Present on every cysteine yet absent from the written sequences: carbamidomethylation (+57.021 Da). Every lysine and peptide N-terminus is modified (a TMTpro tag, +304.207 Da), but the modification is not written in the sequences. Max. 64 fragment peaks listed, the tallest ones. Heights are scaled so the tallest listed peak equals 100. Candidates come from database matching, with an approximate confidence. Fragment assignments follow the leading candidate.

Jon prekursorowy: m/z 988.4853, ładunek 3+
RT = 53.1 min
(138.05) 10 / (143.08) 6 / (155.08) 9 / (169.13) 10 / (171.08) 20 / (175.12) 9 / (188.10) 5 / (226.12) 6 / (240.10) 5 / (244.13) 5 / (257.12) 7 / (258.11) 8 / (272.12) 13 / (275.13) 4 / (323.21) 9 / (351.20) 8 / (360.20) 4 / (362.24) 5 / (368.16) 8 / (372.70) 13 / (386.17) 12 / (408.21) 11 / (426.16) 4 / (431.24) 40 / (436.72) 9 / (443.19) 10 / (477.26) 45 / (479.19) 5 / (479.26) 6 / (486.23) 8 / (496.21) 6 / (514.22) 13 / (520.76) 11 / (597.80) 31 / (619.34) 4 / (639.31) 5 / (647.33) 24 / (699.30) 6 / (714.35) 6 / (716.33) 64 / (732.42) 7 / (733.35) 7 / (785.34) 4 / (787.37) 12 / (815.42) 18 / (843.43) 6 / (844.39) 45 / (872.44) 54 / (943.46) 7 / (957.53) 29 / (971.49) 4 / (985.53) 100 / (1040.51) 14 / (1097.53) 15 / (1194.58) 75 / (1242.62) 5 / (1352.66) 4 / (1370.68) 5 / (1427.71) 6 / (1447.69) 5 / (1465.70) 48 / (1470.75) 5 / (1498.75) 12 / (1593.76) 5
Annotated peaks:
ion	m/z
y(1)+ +R	175.12
y(3)+ +GQ	360.20
y(4)+ +A	431.24
y(7)+ +P[Oxidation]GD	716.33
y(8)+ +A	787.37
y(9)+ +G	844.39
y(10)+ +V	943.46
y(11)+ +P	1040.51
y(11)++	520.76
y(12)+ +G	1097.53
y(13)+ +P	1194.58
y(13)++	597.80
y(15)+ +GT	1352.66
y(16)+ +P[Oxidation]	1465.70
y(16)++	733.35
y(18)+ +GA	1593.76
b(1)+ +G	362.24
b(2)+ +D	477.26
b(4)+ +P[Oxidation]G	647.33
b(6)+ +PA	815.42
b(7)+ +G	872.44
b(8)+ +L	985.53
b(11)+ +P[Oxidation]GS	1242.62
b(12)+ +Q	1370.68
b(13)+ +G	1427.71
b(14)+ +A	1498.75
y(7)-NH3+	699.30
y(14)-H2O++	639.31
y(16)-H2O+	1447.69
a(4)+	619.34
a(8)+	957.53
a(14)+	1470.75
int. P[Oxidation]G-CO	143.08
int. GP	155.08
int. P[Oxidation]G	171.08
int. GPA	226.12
int. P[Oxidation]GS-H2O	240.10
int. QGA	257.12
int. P[Oxidation]GS	258.11
int. P[Oxidation]GT	272.12
int. PGPV	351.20
int. P[Oxidation]GSQ	386.17
int. P[Oxidation]GSQG	443.19
int. PGPVGA	479.26
int. P[Oxidation]GSQGA	514.22
Top hit: GDP[Oxidation]GPAGLP[Oxidation]GSQGAP[Oxidation]GTPGPVGAP[Oxidation]GDAGQR - moderate

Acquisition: The sample comes from Homo sapiens. The protease used was trypsin. The measurements used Orbitrap Exploris 480 as the mass spectrometer and HCD for fragmentation.